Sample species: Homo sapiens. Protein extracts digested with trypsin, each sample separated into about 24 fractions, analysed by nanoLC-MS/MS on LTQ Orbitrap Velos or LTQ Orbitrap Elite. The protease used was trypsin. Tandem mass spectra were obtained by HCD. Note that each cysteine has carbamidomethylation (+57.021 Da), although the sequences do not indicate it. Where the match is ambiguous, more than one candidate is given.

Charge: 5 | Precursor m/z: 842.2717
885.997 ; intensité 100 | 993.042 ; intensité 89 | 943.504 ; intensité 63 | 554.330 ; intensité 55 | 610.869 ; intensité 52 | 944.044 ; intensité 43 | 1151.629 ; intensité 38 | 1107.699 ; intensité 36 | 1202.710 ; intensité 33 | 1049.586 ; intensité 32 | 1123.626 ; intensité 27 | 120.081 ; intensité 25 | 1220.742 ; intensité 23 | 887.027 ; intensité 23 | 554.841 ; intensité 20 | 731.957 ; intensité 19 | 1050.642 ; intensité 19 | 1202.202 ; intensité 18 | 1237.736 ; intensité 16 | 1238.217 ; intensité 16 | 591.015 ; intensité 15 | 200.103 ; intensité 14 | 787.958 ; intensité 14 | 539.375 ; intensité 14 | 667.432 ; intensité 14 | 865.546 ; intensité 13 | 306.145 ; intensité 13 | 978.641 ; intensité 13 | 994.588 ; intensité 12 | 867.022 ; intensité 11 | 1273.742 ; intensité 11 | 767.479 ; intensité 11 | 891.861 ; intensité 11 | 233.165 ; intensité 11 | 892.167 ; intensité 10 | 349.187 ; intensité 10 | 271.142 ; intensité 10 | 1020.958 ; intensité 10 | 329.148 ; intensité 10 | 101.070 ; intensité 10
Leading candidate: IGLVRPGTALELLEAQAATGFIVDPVSNLRLPVEEAYKR at M+1
Match confidence: possible
Ions assigned: 101.070 (Imm-Q), 120.081 (Imm-F), 200.103 (int(AQ)), 271.142 (int(AQA)), 306.145 (int(TGF)), 329.148 (int(EAQ)), 554.330 (b11^2+), 610.869 (b12^2+), 885.997 (y15^2+), 943.504 (y16^2+), 944.044 (b19-H2O^2+), 993.042 (y17^2+), 1049.586 (y18^2+), 1151.629 (y20^2+), 1220.742 (b12)